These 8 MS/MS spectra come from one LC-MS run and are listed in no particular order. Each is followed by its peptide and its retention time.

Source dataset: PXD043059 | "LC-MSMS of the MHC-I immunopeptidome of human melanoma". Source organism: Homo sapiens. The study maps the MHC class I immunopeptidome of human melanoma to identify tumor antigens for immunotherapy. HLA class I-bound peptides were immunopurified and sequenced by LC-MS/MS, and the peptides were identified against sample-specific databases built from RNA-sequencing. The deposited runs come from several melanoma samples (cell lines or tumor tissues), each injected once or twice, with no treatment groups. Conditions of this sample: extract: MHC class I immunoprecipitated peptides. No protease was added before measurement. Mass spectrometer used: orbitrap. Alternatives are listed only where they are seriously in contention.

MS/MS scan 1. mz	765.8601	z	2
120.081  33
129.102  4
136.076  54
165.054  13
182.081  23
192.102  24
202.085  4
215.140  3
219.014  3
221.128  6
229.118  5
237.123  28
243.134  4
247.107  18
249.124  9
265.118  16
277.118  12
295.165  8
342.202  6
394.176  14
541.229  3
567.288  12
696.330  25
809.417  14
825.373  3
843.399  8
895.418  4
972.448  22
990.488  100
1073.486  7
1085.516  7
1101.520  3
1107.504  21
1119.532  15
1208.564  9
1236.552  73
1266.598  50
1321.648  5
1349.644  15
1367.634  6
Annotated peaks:
120.081	imm F
136.076	imm Y
182.081	y1
215.140	EL-CO internal
221.128	TF-CO internal
237.123	a2
243.134	EL internal
247.107	b2-H2O
249.124	TF internal
265.118	b2
277.118	FE internal
295.165	y2
394.176	b3-H2O
541.229	b4
567.288	PRTPD internal
696.330	PRTPDE internal
990.488	y8
1101.520	y9-H2O
1107.504	b9
1119.532	y9
1208.564	a10
1236.552	b10
1266.598	y10
1321.648	a11
1349.644	b11
Likeliest peptide: YTFEPRTPDELY
How sure: 99%
RT (min): 78.3

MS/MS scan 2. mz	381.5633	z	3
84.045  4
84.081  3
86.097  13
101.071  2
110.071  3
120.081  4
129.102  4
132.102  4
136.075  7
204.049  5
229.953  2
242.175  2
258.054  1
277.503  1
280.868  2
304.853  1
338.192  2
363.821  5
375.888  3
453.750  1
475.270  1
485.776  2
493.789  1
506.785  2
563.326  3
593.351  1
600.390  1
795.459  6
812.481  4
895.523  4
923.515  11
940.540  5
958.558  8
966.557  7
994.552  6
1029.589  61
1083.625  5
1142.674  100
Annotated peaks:
84.045	imm E-H2O
86.097	imm L/I
101.071	imm Q
132.102	y1
375.888	precursor-NH3^3
493.789	y8^2
795.459	b6-NH3
812.481	b6
923.515	b7-NH3
940.540	b7
994.552	b8-NH3
1142.674	precursor
Likeliest peptide: RTRELRQAL
How sure: 99%
RT (min): 30.2

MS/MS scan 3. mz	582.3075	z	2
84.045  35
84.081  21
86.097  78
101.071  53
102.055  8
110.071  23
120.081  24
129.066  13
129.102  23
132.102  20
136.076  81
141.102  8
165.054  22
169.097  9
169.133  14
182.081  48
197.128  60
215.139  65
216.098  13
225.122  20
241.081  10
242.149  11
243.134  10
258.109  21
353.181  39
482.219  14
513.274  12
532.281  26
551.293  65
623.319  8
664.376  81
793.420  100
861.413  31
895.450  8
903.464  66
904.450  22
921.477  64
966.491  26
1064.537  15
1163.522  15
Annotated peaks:
84.045	imm E-H2O
86.097	imm L/I
101.071	imm Q
102.055	a1
136.076	imm Y
182.081	y1
215.139	a2
225.122	b2-H2O
242.149	LQ internal
243.134	b2
258.109	QE internal
353.181	b3-H2O
513.274	EINR internal
551.293	y4
664.376	y5
793.420	y6
903.464	y7-H2O
904.450	y7-NH3
921.477	y7
Likeliest peptide: ELQEINRVY
How sure: 99%
RT (min): 59.8

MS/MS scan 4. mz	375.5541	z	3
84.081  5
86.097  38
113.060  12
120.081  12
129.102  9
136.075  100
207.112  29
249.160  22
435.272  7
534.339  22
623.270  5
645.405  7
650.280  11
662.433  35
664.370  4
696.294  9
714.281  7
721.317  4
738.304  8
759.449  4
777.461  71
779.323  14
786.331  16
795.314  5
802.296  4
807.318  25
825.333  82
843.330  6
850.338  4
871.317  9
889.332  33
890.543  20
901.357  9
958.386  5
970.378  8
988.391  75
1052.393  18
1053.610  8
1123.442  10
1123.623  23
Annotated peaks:
84.081	imm K-NH3
86.097	imm L/I
120.081	imm F
207.112	a2
435.272	y3
534.339	y4
645.405	y5-NH3
662.433	y5
759.449	y6-H2O
777.461	y6
890.543	y7
Likeliest peptide: SFIDKVRFL
How sure: 99%
RT (min): 75.4

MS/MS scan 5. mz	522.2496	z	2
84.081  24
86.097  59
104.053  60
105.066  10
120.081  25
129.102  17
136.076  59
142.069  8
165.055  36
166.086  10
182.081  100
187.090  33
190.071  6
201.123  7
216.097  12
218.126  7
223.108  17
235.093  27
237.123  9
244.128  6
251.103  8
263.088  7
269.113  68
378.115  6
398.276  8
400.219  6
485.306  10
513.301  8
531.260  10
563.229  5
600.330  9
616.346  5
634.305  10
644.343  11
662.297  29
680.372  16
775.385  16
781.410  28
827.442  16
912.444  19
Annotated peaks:
84.081	imm K-NH3
86.097	imm L/I
104.053	imm M
136.076	imm Y
182.081	y1
201.123	LS internal
235.093	a2
244.128	DK internal
251.103	y2-H2O
263.088	b2
269.113	y2
378.115	b3
398.276	KGVL internal
400.219	DKGV internal
563.229	b5
634.305	a6
662.297	b6
775.385	b7
781.410	y7
912.444	y8
Likeliest peptide: MMDKGVLSY
How sure: 99%
RT (min): 65.1

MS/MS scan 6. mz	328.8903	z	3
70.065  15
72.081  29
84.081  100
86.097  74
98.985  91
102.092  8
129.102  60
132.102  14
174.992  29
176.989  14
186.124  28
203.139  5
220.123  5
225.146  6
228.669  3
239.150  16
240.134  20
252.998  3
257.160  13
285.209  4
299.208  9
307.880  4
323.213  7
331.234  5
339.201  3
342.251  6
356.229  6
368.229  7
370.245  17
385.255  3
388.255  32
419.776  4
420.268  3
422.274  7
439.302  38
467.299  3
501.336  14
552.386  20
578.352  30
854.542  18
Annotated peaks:
72.081	imm V
84.081	imm K-NH3
86.097	imm L/I
132.102	y1
203.139	y2
239.150	b2-H2O
240.134	b2-NH3
257.160	b2
299.208	b5^2
323.213	precursor-NH3^3
331.234	y3
356.229	QKV internal
368.229	b3-NH3
370.245	y4-H2O
385.255	b3
388.255	y4
420.268	y8-NH3^2
467.299	b4-NH3
501.336	y5
Likeliest peptide: KQKVLGKAL
How sure: 99%
RT (min): 31.1

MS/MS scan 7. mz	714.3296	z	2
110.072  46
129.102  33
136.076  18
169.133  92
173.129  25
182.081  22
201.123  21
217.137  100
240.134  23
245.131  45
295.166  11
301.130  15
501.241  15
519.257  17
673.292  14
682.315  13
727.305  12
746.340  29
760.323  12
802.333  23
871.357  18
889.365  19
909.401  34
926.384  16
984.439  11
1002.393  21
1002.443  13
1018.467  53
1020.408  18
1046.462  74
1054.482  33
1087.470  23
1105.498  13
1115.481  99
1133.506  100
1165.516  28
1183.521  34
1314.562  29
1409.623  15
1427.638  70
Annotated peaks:
110.072	imm H
136.076	imm Y
173.129	SL-CO internal
182.081	y1
201.123	SL internal
217.137	a2
245.131	b2
295.166	y2
301.130	YH internal
501.241	y4-H2O
519.257	y4
682.315	y5
746.340	b6
909.401	b7
926.384	y7
1018.467	a8
1046.462	b8
1054.482	y8
1105.498	a9
1115.481	b9-H2O
1133.506	b9
1165.516	y9-H2O
1183.521	y9
1314.562	y10
Likeliest peptide: LMEKEDYHSLY
How sure: 99%
RT (min): 57.2

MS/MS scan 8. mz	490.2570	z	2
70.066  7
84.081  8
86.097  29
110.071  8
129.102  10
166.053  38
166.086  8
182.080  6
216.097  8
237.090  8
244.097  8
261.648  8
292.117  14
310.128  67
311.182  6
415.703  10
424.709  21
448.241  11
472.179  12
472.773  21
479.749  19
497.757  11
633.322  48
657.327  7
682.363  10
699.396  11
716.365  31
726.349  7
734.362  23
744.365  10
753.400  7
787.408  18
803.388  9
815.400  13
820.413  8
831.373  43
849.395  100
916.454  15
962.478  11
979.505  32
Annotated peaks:
70.066	imm P
86.097	imm L/I
110.071	imm H
311.182	b3
415.703	b8-H2O^2
424.709	b8^2
448.241	b4
633.322	b6
716.365	b7-H2O
734.362	b7
979.505	precursor
Likeliest peptide: GPRHGQTNI
How sure: 99%
RT (min): 18.2